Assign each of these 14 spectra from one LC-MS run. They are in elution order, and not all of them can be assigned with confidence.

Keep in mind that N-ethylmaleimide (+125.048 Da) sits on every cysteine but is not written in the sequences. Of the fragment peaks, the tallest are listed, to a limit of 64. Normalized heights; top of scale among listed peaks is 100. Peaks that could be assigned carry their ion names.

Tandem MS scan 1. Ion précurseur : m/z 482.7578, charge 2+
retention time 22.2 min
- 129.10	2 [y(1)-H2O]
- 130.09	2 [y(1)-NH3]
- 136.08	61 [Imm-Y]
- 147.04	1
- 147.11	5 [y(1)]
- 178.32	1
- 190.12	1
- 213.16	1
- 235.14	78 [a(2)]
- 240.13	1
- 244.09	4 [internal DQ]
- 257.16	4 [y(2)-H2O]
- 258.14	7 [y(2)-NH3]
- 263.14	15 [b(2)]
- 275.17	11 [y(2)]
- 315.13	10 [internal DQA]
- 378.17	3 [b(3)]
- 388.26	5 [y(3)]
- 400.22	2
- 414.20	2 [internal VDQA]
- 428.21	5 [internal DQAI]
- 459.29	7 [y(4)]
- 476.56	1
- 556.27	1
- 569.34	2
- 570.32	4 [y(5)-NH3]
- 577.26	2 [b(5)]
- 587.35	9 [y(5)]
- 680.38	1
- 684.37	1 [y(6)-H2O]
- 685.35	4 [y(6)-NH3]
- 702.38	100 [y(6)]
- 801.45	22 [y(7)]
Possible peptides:
1) YVDQAIQK (confidence 99%)
Molecular formula: C43H69N11O14
Cleavages seen: 7 of 7

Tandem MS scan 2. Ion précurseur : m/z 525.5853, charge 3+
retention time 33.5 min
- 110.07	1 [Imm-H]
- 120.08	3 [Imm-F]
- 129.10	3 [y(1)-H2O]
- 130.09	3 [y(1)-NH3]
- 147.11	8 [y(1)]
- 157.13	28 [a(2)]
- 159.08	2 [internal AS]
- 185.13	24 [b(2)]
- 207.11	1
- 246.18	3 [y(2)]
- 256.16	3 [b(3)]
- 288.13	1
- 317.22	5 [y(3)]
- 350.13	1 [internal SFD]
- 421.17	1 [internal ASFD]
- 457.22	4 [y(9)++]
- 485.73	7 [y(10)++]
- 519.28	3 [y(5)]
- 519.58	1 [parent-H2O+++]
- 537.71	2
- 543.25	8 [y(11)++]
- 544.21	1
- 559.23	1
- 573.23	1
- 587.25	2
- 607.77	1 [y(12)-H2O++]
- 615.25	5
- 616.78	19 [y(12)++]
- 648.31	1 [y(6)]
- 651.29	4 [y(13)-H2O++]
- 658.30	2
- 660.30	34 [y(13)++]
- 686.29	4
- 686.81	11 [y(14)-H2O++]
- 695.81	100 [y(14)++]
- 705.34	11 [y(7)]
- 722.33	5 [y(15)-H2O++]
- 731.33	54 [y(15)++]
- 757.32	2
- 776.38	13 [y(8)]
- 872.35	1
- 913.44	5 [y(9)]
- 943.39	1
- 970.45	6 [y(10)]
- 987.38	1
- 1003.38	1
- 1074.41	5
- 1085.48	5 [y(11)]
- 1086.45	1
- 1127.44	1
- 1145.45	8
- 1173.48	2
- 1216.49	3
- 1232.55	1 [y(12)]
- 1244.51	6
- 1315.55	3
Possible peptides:
1) LAASFDGHAGESDAVK (confidence 99%)
Molecular formula: C67H103N19O25
Cleavages seen: 14 of 15

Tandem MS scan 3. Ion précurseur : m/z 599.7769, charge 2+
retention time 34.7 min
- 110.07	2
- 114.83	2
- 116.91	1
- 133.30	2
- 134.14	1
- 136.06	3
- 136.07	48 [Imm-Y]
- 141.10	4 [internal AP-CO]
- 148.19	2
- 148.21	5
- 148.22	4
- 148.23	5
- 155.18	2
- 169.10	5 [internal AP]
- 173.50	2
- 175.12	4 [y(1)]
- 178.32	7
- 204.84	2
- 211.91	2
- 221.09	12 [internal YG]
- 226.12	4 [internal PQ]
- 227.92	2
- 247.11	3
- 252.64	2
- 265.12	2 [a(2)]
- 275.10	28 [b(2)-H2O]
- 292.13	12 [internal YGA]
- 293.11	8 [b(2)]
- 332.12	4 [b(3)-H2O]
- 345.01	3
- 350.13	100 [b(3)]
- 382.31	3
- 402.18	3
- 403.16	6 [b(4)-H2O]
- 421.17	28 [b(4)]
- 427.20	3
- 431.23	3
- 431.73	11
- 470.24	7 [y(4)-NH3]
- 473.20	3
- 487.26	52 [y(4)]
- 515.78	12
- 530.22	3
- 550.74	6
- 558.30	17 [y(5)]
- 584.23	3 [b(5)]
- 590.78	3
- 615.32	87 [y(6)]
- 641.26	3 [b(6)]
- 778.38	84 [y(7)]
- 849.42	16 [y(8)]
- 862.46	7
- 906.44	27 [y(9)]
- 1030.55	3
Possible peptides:
1) [Acetyl]-SYGAYGAPQSR (confidence 99%)
Molecular formula: C52H75N15O18
Cleavages seen: 7 of 10

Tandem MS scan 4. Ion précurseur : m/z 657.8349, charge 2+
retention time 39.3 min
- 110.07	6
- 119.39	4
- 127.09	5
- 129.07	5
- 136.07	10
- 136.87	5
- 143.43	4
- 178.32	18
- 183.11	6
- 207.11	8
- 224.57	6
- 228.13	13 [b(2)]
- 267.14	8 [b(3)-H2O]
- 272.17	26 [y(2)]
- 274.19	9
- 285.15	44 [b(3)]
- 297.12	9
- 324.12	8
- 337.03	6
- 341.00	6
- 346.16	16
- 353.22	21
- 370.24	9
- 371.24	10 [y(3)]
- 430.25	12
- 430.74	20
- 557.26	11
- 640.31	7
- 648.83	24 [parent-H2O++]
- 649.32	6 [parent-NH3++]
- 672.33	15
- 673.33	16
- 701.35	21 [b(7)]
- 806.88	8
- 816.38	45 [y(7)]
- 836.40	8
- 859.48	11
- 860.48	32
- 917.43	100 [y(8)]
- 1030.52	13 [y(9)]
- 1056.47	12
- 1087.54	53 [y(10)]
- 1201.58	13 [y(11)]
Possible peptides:
1) LNGLTDSNEVPR (confidence 99%)
Molecular formula: C54H91N17O21
Cleavages seen: 8 of 11

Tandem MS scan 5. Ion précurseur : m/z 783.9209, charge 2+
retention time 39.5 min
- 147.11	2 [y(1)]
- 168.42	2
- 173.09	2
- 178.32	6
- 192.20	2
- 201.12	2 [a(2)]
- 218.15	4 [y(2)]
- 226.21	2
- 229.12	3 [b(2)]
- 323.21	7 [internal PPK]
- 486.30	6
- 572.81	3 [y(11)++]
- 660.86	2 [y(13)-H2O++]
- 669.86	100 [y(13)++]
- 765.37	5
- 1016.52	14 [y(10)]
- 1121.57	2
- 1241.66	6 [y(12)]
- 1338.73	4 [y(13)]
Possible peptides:
1) VEPPKPGSVEDTIAK (confidence 90%)
Molecular formula: C69H115N17O24
Cleavages seen: 6 of 14

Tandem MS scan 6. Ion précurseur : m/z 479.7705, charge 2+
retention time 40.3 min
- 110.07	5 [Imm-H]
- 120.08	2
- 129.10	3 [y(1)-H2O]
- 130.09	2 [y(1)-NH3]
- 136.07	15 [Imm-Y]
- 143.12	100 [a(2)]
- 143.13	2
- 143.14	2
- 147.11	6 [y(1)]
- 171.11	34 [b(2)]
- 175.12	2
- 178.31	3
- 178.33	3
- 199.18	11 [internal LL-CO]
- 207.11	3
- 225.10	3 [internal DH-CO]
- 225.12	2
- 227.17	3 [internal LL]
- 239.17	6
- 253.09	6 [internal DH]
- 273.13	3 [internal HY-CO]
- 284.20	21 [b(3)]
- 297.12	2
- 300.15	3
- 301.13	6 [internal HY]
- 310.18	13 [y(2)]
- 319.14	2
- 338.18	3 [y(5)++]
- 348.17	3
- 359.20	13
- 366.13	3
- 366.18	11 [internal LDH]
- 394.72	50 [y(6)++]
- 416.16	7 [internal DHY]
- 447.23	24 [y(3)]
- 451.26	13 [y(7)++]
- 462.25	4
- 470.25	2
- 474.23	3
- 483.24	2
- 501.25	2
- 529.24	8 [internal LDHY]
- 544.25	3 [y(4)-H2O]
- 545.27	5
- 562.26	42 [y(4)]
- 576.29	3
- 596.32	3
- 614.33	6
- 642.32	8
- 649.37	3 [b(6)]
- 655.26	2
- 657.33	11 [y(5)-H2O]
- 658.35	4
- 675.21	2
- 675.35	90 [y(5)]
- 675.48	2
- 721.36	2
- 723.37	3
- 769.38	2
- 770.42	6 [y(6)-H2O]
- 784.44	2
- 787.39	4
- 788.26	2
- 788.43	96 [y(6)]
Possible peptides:
1) GLLLDHYK (confidence 99%)
Molecular formula: C45H71N11O12
Cleavages seen: 7 of 7

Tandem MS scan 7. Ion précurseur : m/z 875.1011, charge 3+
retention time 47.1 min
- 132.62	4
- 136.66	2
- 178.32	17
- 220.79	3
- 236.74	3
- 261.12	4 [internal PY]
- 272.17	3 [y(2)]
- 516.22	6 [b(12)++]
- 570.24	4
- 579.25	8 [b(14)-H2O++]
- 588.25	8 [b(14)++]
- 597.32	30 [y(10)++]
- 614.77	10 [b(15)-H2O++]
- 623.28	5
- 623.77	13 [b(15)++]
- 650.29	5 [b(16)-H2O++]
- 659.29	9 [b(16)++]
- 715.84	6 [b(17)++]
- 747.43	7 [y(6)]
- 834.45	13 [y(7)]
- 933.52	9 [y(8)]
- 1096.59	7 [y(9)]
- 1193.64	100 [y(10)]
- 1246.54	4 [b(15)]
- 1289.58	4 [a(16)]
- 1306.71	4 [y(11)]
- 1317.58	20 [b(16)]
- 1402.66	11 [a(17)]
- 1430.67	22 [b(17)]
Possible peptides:
1) ARGEGSGGGSNTSGAAIPYVSPLQHPR (confidence 90%)
Molecular formula: C110H175N37O38
Cleavages seen: 10 of 26

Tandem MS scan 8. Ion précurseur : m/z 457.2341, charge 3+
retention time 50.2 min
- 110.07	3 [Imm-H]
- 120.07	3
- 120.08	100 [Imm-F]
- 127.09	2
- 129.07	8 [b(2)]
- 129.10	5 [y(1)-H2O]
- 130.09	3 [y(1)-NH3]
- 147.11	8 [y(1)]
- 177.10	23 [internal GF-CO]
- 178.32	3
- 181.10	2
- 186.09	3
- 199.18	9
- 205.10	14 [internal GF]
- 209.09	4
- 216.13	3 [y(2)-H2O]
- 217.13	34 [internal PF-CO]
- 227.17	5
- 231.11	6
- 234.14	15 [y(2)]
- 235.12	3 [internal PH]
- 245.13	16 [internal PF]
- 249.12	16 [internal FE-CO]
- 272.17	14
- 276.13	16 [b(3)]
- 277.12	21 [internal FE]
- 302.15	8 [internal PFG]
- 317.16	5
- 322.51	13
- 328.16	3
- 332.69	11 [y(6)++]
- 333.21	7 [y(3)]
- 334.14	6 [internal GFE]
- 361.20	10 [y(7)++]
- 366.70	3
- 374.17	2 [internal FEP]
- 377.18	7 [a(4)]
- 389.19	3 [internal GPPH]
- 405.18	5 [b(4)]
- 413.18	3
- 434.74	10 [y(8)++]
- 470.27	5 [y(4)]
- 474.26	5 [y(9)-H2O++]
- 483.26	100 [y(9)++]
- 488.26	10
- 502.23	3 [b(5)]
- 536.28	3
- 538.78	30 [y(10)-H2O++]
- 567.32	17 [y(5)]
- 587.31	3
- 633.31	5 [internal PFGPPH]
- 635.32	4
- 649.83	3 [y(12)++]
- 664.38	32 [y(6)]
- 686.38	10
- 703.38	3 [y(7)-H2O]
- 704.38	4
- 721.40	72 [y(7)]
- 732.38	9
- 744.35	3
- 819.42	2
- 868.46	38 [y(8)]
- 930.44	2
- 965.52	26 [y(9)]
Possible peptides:
1) AGFEPFGPPHVSK (confidence 99%)
Molecular formula: C65H92N16O17
Cleavages seen: 12 of 12

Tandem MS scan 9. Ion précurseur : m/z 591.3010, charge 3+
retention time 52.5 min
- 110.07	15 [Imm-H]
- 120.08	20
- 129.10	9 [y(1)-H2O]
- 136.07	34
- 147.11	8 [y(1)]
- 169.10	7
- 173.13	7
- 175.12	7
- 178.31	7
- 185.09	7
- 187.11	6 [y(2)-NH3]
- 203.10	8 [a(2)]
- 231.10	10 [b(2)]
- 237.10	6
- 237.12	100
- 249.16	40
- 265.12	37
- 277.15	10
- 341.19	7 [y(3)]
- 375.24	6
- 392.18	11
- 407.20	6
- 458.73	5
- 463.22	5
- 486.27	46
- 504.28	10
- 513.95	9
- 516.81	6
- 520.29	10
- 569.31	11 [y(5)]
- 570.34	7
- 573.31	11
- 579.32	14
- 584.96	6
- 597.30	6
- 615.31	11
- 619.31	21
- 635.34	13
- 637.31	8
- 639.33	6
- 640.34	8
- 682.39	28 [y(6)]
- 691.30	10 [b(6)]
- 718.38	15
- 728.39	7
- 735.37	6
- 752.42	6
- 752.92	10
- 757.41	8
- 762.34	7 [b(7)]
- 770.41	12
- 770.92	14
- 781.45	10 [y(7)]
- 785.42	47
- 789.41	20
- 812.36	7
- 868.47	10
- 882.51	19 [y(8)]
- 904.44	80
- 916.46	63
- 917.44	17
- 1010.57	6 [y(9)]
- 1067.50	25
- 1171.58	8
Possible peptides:
1) TEM[Oxidation]LEAAQTVIDLHGK (confidence 45%)
2) TEM[Oxidation]LEAAQTVIDIHGK (confidence 45%)
The I/L forms fit the peaks equally well.

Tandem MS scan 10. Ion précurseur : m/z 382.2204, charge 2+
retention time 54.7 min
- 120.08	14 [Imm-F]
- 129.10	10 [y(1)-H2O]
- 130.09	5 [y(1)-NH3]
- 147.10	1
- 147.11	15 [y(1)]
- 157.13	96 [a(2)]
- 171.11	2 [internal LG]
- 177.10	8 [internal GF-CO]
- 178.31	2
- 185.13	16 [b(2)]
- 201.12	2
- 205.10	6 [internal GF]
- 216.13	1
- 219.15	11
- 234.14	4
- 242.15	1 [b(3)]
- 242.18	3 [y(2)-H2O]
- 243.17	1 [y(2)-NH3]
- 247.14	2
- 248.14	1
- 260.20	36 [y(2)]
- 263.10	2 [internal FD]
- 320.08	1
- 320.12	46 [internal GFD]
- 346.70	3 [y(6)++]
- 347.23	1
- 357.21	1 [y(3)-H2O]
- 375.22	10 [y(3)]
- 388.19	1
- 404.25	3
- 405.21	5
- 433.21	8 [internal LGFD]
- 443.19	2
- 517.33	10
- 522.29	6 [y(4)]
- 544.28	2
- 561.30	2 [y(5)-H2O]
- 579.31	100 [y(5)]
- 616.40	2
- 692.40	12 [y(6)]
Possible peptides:
1) ALGFDLK (confidence 99%)
Molecular formula: C36H58N8O10
Cleavages seen: 6 of 6

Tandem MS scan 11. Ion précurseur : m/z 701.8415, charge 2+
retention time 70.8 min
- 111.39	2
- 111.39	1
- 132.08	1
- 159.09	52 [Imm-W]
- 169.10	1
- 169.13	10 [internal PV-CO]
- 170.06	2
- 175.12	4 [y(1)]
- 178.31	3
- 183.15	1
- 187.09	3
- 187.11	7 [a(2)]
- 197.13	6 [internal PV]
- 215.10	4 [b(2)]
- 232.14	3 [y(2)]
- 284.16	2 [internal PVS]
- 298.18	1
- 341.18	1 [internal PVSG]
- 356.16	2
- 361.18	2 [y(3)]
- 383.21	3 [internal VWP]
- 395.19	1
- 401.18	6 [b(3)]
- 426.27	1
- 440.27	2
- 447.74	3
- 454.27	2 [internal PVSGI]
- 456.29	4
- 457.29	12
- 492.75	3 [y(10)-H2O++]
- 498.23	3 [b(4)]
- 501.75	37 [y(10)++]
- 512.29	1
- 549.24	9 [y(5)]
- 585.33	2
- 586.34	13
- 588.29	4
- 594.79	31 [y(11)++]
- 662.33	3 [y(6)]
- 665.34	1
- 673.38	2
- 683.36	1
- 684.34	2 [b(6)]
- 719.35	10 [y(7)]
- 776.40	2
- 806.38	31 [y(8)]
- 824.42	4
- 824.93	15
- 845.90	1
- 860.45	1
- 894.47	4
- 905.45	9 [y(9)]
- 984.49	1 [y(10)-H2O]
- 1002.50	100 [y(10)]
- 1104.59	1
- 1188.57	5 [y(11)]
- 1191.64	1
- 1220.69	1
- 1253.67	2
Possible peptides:
1) DVWPVSGIGMEGR (confidence 99%)
Molecular formula: C61H95N17O19S
Cleavages seen: 10 of 12

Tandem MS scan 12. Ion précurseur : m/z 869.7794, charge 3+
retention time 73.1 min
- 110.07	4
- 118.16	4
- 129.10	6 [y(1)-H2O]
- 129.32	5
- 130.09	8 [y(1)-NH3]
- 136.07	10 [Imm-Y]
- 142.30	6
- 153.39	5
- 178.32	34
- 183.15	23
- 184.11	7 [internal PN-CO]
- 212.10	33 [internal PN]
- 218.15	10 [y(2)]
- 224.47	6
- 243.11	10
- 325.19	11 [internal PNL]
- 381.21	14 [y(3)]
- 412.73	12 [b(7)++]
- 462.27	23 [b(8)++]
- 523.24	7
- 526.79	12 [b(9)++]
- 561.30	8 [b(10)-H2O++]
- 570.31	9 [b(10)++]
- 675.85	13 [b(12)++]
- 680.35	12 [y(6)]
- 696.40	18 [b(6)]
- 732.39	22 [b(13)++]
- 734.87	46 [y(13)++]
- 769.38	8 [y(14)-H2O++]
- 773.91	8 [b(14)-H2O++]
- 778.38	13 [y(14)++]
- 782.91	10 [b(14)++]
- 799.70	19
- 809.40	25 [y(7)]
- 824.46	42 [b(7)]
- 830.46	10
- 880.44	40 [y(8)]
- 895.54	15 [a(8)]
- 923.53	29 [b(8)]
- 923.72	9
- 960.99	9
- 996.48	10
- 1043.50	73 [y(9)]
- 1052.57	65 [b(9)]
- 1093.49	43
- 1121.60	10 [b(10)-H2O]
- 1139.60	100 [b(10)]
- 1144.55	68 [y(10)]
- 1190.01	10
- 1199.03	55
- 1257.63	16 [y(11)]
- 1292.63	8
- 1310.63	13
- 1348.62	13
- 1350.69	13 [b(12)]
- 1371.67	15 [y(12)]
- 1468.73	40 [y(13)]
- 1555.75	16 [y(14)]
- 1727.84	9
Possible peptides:
1) RPLESIQVESPNLTYAEDALYAK (confidence 99%)
Molecular formula: C116H183N29O39
Cleavages seen: 14 of 22

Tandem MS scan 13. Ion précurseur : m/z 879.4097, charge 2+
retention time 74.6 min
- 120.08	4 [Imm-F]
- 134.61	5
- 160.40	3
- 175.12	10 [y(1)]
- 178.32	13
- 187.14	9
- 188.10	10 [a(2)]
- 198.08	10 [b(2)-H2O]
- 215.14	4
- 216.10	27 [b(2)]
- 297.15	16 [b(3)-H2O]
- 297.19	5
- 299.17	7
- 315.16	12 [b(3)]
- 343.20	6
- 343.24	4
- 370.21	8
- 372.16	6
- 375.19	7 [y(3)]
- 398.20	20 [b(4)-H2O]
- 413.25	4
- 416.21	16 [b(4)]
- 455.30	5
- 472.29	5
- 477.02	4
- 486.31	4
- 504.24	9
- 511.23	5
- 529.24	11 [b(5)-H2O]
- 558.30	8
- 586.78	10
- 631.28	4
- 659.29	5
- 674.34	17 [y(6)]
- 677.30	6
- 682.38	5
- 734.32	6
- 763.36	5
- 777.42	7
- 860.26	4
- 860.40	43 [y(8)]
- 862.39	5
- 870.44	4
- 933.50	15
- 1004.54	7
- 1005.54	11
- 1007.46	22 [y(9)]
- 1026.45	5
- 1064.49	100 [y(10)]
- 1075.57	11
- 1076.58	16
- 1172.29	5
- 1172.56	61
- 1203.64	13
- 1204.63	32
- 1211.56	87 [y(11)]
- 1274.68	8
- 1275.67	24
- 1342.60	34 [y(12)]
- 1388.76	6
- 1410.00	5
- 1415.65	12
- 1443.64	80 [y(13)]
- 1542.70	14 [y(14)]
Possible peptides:
1) NTVTMFGFGEGIEAER (confidence 99%)
Molecular formula: C76H116N20O26S
Cleavages seen: 10 of 15

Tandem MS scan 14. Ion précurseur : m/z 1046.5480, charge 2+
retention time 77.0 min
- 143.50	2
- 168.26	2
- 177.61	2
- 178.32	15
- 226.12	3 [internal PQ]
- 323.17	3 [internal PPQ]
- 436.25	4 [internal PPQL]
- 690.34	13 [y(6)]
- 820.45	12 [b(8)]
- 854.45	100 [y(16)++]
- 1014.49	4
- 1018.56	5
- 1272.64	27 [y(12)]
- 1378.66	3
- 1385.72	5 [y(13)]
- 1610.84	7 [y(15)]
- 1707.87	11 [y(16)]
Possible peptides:
1) AAIEPPQLPASVLDPTSTER (confidence 90%)
Molecular formula: C91H150N24O32
Cleavages seen: 5 of 19

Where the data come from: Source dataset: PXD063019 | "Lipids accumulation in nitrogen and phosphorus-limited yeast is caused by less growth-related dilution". Species listed for the study: Yarrowia lipolytica and Rhodotorula toruloides. Conditions of this sample: strain: IFO0880; material: cells; method: label-free data-dependent acquisition, Orbitrap Fusion Lumos. The digestion used trypsin. Fragmentation method: HCD.